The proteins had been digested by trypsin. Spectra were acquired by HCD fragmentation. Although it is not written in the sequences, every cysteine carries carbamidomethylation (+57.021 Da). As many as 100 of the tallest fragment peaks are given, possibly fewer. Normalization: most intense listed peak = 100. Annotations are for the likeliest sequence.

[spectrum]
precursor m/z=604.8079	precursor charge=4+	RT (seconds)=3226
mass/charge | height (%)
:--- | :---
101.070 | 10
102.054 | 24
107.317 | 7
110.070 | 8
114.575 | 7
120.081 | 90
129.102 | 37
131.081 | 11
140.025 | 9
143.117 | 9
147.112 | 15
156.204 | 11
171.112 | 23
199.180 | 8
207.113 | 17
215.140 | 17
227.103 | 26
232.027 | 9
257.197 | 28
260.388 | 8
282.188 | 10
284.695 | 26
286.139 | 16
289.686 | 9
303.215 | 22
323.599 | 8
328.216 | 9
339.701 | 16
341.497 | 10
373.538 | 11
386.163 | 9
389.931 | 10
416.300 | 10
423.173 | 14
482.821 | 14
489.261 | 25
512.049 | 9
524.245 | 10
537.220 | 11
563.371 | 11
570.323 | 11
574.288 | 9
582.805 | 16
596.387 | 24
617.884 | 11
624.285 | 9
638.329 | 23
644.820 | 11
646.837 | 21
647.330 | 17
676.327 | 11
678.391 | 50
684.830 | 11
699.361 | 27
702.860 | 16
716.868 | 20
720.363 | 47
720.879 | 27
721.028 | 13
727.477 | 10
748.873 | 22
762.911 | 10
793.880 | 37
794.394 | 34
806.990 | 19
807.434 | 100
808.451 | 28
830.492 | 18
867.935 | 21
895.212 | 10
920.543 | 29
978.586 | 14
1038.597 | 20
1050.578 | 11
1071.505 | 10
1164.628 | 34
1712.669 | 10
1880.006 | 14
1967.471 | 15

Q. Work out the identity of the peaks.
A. {"147.112": "y1", "303.215": "y2", "416.300": "y3", "563.371": "y4", "282.188": "y4^2", "678.391": "y5", "339.701": "y5^2", "807.434": "y6", "582.805": "y9^2", "646.837": "y10^2", "720.363": "y11^2", "793.880": "y12^2", "257.197": "b2", "129.102": "b2^2", "596.387": "b5", "830.492": "b7", "489.261": "b8^2", "574.288": "y9-NH3^2", "1071.505": "y17-H2O^2", "289.686": "b5-H2O^2", "227.103": "int. PE", "423.173": "int. M(+15.99)FQ", "101.070": "imm(Q)", "102.054": "imm(E)", "120.081": "imm(F)"}

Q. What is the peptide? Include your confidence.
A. KKPEISFM(+15.99)FQDEIEDFLRK, probability 99%